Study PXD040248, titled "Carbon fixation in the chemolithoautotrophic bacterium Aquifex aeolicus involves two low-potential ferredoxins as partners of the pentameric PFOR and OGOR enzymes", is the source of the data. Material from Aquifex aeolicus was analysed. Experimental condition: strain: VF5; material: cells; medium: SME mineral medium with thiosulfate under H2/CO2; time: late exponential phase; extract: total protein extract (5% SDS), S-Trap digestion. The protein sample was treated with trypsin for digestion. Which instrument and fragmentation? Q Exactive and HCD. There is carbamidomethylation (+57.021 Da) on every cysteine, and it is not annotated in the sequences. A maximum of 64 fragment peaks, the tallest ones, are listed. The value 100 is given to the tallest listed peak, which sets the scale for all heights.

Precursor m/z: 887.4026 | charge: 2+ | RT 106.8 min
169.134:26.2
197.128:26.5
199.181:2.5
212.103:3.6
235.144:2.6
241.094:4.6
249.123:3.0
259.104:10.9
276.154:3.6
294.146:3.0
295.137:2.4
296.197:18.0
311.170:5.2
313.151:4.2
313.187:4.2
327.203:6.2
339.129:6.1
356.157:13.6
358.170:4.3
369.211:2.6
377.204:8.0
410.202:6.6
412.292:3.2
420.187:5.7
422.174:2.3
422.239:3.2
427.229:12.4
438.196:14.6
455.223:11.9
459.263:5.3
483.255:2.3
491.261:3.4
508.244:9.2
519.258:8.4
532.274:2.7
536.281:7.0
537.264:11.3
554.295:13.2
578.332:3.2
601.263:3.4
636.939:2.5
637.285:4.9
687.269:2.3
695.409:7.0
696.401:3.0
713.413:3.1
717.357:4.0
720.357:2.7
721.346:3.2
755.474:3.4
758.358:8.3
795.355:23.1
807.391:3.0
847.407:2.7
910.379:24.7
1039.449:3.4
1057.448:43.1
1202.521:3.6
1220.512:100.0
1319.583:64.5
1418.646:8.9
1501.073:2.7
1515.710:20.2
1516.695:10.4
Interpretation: GSNPVVYFDGTEMTEK
Match confidence: very strong
PTMs: none; Formula: C77H116N18O28S; Calculated mass: 1772.7927 Da; Error: -1.2 ppm; Explained intensity: 80%; Cleavages seen: 11 of 15; Protein: Thioredoxin domain-containing protein (aq_1669, O67585); Residues: 86-101; Taxon: Aquifex aeolicus; Order not shown by the fragments: G1-N3, G10-T11, E15-K16
Interpreted peaks:
y2 +EK	276.15
y3 +T	377.20
y4 +M	508.24
y5 +E	637.29
y7 +GT	795.36
y8 +D	910.38
y9 +F	1057.45
y10 +Y	1220.51
y11 +V	1319.58
y12 +V	1418.65
y13 +P	1515.71
y13^2+	758.36
b3 +GSN	259.10
b4 +P	356.16
b5 +V	455.22
b6 +V	554.30
b7 +Y	717.36
y9-H2O	1039.45
b3-H2O	241.09
b4-NH3	339.13
b5-NH3	438.20
b6-H2O	536.28
b6-NH3	537.26
b8-NH3	847.41
a5	427.23
int. PV-CO	169.13
int. PV	197.13
int. NP	212.10
int. PVV	296.20
int. NPV	311.17
int. PVVY	459.26